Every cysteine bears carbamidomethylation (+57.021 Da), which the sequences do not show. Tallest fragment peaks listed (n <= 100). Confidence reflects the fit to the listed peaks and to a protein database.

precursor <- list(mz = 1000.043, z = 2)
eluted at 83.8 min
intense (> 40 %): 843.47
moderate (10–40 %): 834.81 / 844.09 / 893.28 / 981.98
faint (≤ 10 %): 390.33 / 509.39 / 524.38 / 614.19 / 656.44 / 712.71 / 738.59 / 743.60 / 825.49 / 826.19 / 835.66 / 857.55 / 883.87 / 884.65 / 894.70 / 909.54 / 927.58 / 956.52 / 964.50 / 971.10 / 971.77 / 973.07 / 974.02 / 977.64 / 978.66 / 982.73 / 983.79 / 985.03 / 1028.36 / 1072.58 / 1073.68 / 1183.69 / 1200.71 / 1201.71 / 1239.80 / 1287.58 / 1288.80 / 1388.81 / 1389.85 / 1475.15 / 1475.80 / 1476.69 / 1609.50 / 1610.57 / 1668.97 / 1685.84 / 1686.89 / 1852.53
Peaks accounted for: 893.28 [y16²⁺], 1200.71 [y11-NH3], 1201.71 [y11-NH3 13C]
Candidate peptides: {"VDFDSFASLLLTGKTTRK": 0.35, "LNEEEREQSLILELRK": 0.20, "anything else": 0.45}
The fragments do not clearly separate these candidates.

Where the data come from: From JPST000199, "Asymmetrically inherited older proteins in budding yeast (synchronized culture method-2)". The origin of the sample is Saccharomyces cerevisiae. Sample conditions: run type: fraction series; material: mother cells; time: one synchronized cell cycle from virgin G1 cells; fraction: 21. Enzyme used for proteolysis: trypsin. The mass spectrometer used for acquisition was LTQ Orbitrap. Fragment m/z values are accurate only to about 0.5.